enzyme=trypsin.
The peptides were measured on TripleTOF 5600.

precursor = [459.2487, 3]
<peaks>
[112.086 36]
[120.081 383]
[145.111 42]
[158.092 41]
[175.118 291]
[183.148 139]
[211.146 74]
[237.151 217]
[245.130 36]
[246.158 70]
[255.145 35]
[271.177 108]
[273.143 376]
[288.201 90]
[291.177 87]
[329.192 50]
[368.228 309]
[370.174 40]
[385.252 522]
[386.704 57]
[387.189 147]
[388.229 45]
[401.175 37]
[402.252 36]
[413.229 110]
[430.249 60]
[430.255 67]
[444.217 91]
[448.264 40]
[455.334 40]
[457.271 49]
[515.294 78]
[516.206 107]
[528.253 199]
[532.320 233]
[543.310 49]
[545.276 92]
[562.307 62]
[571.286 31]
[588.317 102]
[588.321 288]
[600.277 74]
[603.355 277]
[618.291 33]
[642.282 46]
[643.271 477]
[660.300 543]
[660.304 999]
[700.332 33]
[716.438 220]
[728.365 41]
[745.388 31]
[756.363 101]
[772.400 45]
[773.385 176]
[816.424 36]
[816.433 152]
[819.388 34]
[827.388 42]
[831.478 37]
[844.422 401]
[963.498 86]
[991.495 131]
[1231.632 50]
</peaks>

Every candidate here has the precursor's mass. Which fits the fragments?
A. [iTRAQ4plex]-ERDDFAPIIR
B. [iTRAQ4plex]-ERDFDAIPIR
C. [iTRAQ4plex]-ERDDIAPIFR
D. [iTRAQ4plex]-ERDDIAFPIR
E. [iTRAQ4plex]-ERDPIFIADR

D: [iTRAQ4plex]-ERDDIAFPIR.

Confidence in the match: high
Peak identities: 112.086 (immonium R-NH3), 120.081 (immonium F), 158.092 (y1-NH3), 175.118 (y1), 246.158 (a1), 271.177 (y2-NH3), 273.143 (b3++), 288.201 (y2), 368.228 (y3-NH3), 385.252 (y3), 402.252 (a2), 413.229 (b2-NH3), 430.255 (b2), 515.294 (y4-NH3), 528.253 (b3-NH3), 532.320 (y4), 545.276 (b3), 603.355 (y5), 643.271 (b4-NH3), 660.304 (b4), 716.438 (y6), 745.388 (a5), 756.363 (b5-NH3), 773.385 (b5), 816.424 (a6), 827.388 (b6-NH3), 844.422 (b6), 963.498 (a7), 991.495 (b7)